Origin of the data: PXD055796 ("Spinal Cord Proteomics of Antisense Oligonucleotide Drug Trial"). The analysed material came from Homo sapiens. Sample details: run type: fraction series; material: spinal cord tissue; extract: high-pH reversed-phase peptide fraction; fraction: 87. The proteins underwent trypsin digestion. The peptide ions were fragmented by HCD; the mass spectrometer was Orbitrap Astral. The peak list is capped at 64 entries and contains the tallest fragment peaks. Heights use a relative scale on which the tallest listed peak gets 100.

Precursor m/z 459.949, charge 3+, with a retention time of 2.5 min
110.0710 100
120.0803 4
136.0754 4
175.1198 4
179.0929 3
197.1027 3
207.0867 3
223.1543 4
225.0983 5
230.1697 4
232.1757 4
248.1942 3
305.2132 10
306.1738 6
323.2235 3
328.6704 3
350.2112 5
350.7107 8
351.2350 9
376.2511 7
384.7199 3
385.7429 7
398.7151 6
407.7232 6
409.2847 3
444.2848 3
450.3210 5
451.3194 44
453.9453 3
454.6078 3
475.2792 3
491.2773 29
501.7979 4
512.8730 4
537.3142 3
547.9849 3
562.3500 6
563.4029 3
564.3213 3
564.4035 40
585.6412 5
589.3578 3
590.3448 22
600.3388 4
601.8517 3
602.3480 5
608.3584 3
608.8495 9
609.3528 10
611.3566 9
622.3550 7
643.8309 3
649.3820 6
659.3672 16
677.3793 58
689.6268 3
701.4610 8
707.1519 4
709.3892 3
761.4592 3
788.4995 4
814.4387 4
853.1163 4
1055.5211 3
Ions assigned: 110.0710 (H immonium) | 197.1027 (internal SH-CO) | 207.0867 (internal SH-H2O) | 225.0983 (internal SH) | 305.2132 (whole tag) | 351.2350 (y3²⁺) | 376.2511 (b1) | 385.7429 (y4-H2O²⁺) | 398.7151 (b5-H2O²⁺) | 407.7232 (b5²⁺) | 444.2848 (y5²⁺) | 451.3194 (y1) | 453.9453 (precursor-H2O³⁺) | 491.2773 (b2) | 501.7979 (y6²⁺) | 562.3500 (a3) | 564.4035 (y2) | 590.3448 (b3) | 649.3820 (a4) | 659.3672 (b4-H2O) | 677.3793 (b4) | 701.4610 (y3) | 788.4995 (y4) | 814.4387 (b5)
Assignment: (tmtpro)-ADVSHLK(tmtpro)
Confidence: 0.99
Alternatives: n/a
PTMs: a TMTpro tag on the N-terminus and a TMTpro tag on K7
Molecular formula: C49[13C]14H106N12[15N]4O17
Intensity explained: 70%
Backbone bonds with an ion: 6 of 6
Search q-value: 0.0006
Source protein: Pleckstrin homology domain-containing family D member 1 (PLEKHD1, A6NEE1)
Protein positions: 394-400
Residues whose order the peaks leave open: none